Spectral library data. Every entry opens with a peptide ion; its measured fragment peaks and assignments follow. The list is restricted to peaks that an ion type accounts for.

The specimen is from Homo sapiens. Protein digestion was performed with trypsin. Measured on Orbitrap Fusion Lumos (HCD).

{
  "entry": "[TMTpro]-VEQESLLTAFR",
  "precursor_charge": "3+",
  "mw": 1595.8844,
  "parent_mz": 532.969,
  "ions": [[120.081, 6, "imm. F"], [158.092, 6, "y(1)-17"], [175.119, 21, "y(1)"], [240.098, 9, "int(EQ-18)"], [258.108, 8, "int(EQ)"], [305.161, 16, "y(2)-17"], [305.214, 7, "whole tag"], [322.187, 10, "y(2)"], [376.198, 6, "y(3)-17"], [376.288, 14, "a(1)"], [393.224, 27, "y(3)"], [404.283, 83, "b(1)"], [477.245, 5, "y(4)-17"], [494.272, 93, "y(4)"], [505.331, 7, "a(2)"], [589.345, 9, "y(5)-18"], [607.355, 100, "y(5)"], [633.389, 7, "a(3)"], [661.384, 55, "b(3)"], [720.439, 35, "y(6)"], [789.461, 6, "y(7)-18"], [790.426, 25, "b(4)"], [807.471, 45, "y(7)"], [859.447, 42, "b(5)-18"], [877.458, 32, "b(5)"], [918.503, 5, "y(8)-18"], [936.513, 16, "y(8)"], [972.531, 5, "b(6)-18"], [990.541, 9, "b(6)"]]
}
Assignment confidence: confident

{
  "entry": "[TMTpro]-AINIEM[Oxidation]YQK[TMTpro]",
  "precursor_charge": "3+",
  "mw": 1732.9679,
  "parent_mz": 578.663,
  "ions": [[136.075, 19, "imm. Y"], [243.133, 3, "int(IE)"], [259.074, 6, "int(EM[Oxidation]-18)"], [277.085, 7, "int(EM[Oxidation])"], [281.679, 4, "y(2)-17^2+"], [305.214, 6, "whole tag"], [376.251, 23, "b(1)"], [451.320, 54, "y(1)"], [489.335, 23, "b(2)"], [557.330, 4, "precursor-64^3+"], [561.367, 4, "y(2)-18"], [562.352, 19, "y(2)-17"], [575.384, 4, "a(3)"], [603.378, 100, "b(3)"], [688.468, 8, "a(4)"], [716.462, 31, "b(4)"], [742.442, 25, "y(3)"], [817.510, 3, "a(5)"], [825.479, 8, "y(4)-64"], [845.505, 28, "b(5)"], [889.477, 4, "y(4)"], [928.542, 4, "b(6)-64"], [954.520, 3, "y(5)-64"], [992.540, 8, "b(6)"]]
}
Assignment confidence: confident

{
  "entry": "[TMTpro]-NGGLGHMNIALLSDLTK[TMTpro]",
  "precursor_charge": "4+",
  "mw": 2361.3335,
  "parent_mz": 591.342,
  "ions": [[110.071, 3, "imm. H"], [201.123, 4, "int(LS)"], [276.687, 3, "y(2)^2+"], [420.736, 17, "b(6)^2+"], [451.320, 47, "y(1)"], [486.256, 13, "b(7)^2+"], [543.278, 67, "b(8)^2+"], [552.368, 55, "y(2)"], [599.820, 56, "b(9)^2+"], [626.825, 6, "b(10)-17^2+"], [635.338, 100, "b(10)^2+"], [646.385, 3, "b(4)"], [665.452, 7, "y(3)"], [691.880, 32, "b(11)^2+"], [703.406, 9, "b(5)"], [780.476, 4, "y(4)"], [840.458, 5, "b(6)"], [849.450, 6, "b(14)^2+"], [849.502, 3, "y(5)-18"], [867.510, 5, "y(5)"]]
}
Assignment confidence: confident